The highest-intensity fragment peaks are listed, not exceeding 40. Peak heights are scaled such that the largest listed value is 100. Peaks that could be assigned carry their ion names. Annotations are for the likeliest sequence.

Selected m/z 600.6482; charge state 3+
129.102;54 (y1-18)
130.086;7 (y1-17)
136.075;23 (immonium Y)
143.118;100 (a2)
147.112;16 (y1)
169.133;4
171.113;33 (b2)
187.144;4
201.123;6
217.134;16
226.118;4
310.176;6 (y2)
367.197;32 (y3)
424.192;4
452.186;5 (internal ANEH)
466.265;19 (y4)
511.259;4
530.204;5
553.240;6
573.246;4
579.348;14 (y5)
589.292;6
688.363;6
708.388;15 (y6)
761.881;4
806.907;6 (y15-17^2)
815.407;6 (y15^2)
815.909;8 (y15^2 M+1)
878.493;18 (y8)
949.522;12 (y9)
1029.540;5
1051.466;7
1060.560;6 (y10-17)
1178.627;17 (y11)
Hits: {"GLANEHTQAGIEIVGYK": "confident"}
Mods: none; Precursor error: +0.8 ppm; Intensity explained: 82%; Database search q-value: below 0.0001; Source protein: ATP phosphoribosyltransferase regulatory subunit (hisZ, Q8DTQ5)

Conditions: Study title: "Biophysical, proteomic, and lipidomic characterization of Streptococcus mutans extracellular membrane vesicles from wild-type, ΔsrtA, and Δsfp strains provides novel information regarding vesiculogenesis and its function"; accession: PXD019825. Species of origin: Streptococcus mutans serotype C. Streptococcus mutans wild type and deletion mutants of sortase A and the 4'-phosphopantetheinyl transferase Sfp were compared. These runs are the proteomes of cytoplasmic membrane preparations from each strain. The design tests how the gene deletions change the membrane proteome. Sample conditions: material: cytoplasmic membrane; medium: Terleckyj defined medium; genotype: srtA deletion. Proteins were subjected to digestion with trypsin. Instrument used: Q Exactive HF.